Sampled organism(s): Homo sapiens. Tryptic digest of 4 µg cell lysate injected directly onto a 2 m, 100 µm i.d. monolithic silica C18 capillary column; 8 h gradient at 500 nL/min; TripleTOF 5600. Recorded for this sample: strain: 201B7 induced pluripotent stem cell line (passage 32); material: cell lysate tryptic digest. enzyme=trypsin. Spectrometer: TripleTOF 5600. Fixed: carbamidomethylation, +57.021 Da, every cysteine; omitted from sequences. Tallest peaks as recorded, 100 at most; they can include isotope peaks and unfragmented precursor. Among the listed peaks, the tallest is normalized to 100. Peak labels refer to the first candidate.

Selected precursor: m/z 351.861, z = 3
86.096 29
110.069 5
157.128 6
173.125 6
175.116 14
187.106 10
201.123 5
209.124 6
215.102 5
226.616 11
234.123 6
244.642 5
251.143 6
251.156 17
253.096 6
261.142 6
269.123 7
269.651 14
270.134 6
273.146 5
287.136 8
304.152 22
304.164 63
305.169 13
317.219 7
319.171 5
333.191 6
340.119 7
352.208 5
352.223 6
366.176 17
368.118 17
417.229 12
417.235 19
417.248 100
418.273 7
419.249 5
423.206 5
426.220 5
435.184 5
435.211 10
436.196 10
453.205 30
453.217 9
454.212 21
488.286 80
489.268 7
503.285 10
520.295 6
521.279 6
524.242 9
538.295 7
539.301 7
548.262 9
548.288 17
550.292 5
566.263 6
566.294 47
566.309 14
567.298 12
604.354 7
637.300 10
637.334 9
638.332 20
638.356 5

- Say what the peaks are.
  86.096 (imm(L/I)), 110.069 (imm(H)), 175.116 (y_1), 201.123 (int. SL), 209.124 (y_3++), 244.642 (y_4++), 253.096 (int. HD), 287.136 (y_2-NH3), 304.164 (y_2), 305.169 (y_2 13C), 319.171 (b_6++), 366.176 (b_3), 417.248 (y_3), 453.205 (b_4), 488.286 (y_4), 538.295 (a_5), 548.288 (b_5-H2O), 566.294 (b_5), 567.298 (b_5 13C), 637.334 (b_6)

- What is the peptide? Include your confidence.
  LHDSLAIER
Confidence in the match: high, 99%

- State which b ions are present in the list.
  b3, b4, b5 and b6.

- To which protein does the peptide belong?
  Signal peptidase complex subunit 2 (SPCS2, Q15005), residues 215 to 223.

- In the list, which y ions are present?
  y1, y2, y3 and y4.